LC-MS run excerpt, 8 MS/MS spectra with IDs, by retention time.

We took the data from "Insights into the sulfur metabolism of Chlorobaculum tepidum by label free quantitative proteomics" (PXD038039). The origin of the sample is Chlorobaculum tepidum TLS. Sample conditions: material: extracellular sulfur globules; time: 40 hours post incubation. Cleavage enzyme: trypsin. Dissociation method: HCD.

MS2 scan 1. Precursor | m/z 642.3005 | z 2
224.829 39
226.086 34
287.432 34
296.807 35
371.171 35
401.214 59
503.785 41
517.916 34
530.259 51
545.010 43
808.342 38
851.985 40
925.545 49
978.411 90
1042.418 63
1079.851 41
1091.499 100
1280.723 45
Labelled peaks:
1091.499	y(9)-64
978.411	y(8)-64
1042.418	y(8)
401.214	y(3)
530.259	y(4)
808.342	y(6)
Ranked matches:
- KLM[Oxidation]SYDEPER - 0.90
Calculated mass: 1282.5864 Da
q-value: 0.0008
Observed mass: 1282.586 Da

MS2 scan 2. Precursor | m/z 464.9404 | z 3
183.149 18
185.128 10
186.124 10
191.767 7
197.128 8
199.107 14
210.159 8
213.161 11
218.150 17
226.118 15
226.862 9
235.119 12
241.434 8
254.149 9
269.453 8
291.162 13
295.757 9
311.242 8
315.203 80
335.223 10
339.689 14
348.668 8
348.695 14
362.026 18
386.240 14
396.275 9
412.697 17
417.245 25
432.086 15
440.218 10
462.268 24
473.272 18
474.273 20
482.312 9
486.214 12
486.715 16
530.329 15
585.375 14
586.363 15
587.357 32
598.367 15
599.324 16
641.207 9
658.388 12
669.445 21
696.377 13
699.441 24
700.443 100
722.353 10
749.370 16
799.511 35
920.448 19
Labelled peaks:
462.268	y(4)
599.324	y(5)
598.367	b(5)
348.695	y(6)^2
339.689	y(6)-18^2
696.377	y(6)
291.162	y(5)-18^2
Ranked matches:
- KRLEAVPHTSVR - 0.90
Calculated mass: 1391.7997 Da
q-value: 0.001
Observed mass: 1391.799 Da
Probable second peptide in the scan: KVIISAPAK (2+), giving y(2) 218.150, y(3) 315.203, y(4) 386.240, y(5) 473.272, y(7) 699.441

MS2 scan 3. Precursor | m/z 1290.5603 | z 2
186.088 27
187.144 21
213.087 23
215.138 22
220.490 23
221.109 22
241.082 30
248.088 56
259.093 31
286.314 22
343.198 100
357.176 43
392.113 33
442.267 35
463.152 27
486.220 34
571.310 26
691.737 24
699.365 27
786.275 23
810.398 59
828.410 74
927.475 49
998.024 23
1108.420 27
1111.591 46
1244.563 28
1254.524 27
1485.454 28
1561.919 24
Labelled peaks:
343.198	b(3)
828.410	b(7)
810.398	b(7)-18
248.088	y(2)
927.475	b(8)
1111.591	b(10)
357.176	int. QVE
442.267	b(4)
486.220	int. VEQE
392.113	int. EM[Oxidation]D
259.093	int. EE
241.082	int. EE-18
186.088	int. AN
463.152	int. AEM[Oxidation]D
699.365	b(6)
571.310	b(5)
215.138	b(2)
187.144	a(2)
Ranked matches:
- TLQVEQEVLAEM[Oxidation]DEAAEEETAND - 0.90
Calculated mass: 2579.1069 Da
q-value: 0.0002
Observed mass: 2579.106 Da

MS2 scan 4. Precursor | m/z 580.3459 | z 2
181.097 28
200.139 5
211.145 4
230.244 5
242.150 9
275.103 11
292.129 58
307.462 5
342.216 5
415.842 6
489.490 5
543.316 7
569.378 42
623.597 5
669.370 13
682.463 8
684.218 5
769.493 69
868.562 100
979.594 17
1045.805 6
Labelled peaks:
868.562	y(8)
769.493	y(7)
292.129	b(2)
569.378	y(5)
979.594	y(9)-17
275.103	b(2)-17
682.463	y(6)
342.216	y(3)-17
211.145	int. LP
Ranked matches:
- YQVSLPLLAR - 0.90
Calculated mass: 1158.6761 Da
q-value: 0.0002
Observed mass: 1158.677 Da

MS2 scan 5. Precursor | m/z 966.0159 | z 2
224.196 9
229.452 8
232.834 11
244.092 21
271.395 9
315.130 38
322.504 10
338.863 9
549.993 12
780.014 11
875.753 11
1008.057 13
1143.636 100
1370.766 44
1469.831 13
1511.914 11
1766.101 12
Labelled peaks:
1143.636	y(11)
1370.766	y(13)
315.130	b(3)
244.092	b(2)
1469.831	y(14)
Ranked matches:
- NEAFVNLPVTSSIELAAR - 0.90
Calculated mass: 1930.0160 Da
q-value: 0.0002
Observed mass: 1930.017 Da

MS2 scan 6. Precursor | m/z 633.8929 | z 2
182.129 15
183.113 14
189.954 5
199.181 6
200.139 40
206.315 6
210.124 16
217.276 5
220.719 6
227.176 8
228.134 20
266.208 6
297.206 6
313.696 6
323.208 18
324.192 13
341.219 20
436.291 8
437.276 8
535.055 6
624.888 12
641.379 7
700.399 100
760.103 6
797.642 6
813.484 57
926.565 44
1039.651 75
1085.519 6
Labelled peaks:
700.399	y(6)
1039.651	y(9)
813.484	y(7)
926.565	y(8)
200.139	a(2)
228.134	b(2)
341.219	b(3)
323.208	b(3)-18
210.124	b(2)-18
324.192	b(3)-17
624.888	prec-18^2
436.291	b(4)-18
227.176	int. LI
437.276	b(4)-17
199.181	int. LI-28
Ranked matches:
- QVLILPTVLDR - 0.90
Calculated mass: 1265.7707 Da
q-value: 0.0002
Observed mass: 1265.771 Da

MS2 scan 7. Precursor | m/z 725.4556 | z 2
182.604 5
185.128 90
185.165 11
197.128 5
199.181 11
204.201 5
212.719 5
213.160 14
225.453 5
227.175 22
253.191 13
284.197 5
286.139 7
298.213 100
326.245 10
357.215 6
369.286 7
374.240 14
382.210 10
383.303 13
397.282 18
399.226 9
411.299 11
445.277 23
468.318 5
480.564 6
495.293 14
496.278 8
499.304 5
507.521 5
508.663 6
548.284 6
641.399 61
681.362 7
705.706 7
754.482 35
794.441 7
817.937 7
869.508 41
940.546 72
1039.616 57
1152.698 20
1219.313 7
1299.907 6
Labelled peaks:
298.213	b(3)
185.128	b(2)
940.546	y(9)
641.399	y(6)
1039.616	y(10)
869.508	y(8)
754.482	y(7)
445.277	y(4)
227.175	int. LL
1152.698	y(11)
397.282	int. ALLV
213.160	int. LV
495.293	int. PVANL
374.240	y(3)
383.303	a(4)
199.181	int. LL-28
411.299	b(4)
185.165	int. LV-28
382.210	int. PVAN
326.245	int. LLV
399.226	int. LVAD
286.139	int. VAD
357.215	y(3)-17
197.128	int. PV
284.197	int. LVA
Ranked matches:
- IALLVADLPVANLK - 0.99
Calculated mass: 1448.8967 Da
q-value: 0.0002
Observed mass: 1448.897 Da

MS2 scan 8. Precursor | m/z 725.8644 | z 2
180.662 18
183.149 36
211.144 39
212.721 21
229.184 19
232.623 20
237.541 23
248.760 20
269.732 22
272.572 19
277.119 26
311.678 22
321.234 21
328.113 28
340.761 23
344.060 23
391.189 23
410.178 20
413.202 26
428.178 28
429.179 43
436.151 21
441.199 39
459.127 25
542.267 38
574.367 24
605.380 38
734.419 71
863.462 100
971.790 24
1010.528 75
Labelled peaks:
863.462	y(7)
1010.528	y(8)
734.419	y(6)
441.199	b(4)
605.380	y(5)
328.113	b(3)
413.202	a(4)
Ranked matches:
- [Gln->pyro-Glu]-QDTLFEEGLFLR - 0.90
Calculated mass: 1449.7140 Da
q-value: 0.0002
Observed mass: 1449.714 Da